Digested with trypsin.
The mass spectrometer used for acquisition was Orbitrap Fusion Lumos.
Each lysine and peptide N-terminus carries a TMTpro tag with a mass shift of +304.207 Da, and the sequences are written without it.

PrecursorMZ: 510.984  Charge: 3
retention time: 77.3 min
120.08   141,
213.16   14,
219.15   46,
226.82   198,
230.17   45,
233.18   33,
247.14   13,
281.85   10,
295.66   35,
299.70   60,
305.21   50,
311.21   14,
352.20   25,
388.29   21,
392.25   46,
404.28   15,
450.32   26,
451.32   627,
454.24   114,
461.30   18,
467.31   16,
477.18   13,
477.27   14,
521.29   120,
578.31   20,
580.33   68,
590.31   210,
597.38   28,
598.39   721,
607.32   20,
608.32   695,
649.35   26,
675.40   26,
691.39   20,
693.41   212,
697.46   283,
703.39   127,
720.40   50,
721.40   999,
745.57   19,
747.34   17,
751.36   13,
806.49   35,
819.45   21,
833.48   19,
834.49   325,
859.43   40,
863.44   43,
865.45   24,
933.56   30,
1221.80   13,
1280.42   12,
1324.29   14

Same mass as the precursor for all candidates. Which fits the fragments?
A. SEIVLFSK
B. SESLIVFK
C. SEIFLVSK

The answer is B. Looking at matched b and y ions, we get 3 for A, 10 for B and 3 for C.

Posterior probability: 99%
Peak identities: 120.08 = imm F, 213.16 = internal-IV, 219.15 = internal-VF-CO, 247.14 = internal-VF, 299.70 = y(2)²⁺, 305.21 = tag ion, 392.25 = b(1), 451.32 = y(1), 521.29 = b(2), 580.33 = a(3), 590.31 = b(3)-H2O, 598.39 = y(2), 608.32 = b(3), 693.41 = a(4), 697.46 = y(3), 703.39 = b(4)-H2O, 721.40 = b(4), 806.49 = a(5), 834.49 = b(5), 933.56 = b(6)